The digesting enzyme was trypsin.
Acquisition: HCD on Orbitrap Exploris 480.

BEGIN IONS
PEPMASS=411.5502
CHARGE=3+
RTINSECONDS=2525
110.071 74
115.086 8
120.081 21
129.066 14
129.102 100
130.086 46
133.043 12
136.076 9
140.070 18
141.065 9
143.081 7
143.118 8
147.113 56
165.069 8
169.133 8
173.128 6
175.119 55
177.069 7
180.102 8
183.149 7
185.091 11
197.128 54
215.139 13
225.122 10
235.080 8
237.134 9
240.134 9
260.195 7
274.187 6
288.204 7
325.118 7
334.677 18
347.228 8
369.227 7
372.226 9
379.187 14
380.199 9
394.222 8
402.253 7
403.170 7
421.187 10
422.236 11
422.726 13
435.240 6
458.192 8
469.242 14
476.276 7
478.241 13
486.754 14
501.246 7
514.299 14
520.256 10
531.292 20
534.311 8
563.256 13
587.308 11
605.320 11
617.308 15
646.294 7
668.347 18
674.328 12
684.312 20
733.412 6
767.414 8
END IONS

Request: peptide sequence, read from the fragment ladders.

The precursor, m/z 411.5502 with charge state 3+, has neutral mass 1231.629 Da.

The y-ion series, read from the C-terminus, with a start of 19.018 (water plus a proton):
y1 147.113: +128.095 = K
y2 260.195: +113.082 = L/I
y3 347.228: +87.033 = S
y4 476.276: +129.048 = E
y5 605.320: +129.044 = E
y6 733.412: +128.092 = K
Subtracting the last y ion from MH+: 499.22 = unidentified residues

So far the sequence reads <499.22>KEESLK, with masses in place of the unread parts. Read L as L or I.

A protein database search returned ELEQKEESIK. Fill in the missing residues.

499.22: ELEQ, 499.228 by calculation
The whole peptide comes to 1231.630 Da, against 1231.629 measured.

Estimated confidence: 99%
Labelled peaks: y1-H2O (129.102) | y1-NH3 (130.086) | y1 (147.113) | a2 (215.139) | b2-H2O (225.122) | y2 (260.195) | y3 (347.228) | b6 2+ (379.187) | y7-H2O 2+ (422.236) | y7-NH3 2+ (422.726) | y4 (476.276) | y8-H2O 2+ (486.754) | y5-H2O (587.308) | y5 (605.320) | y6 (733.412)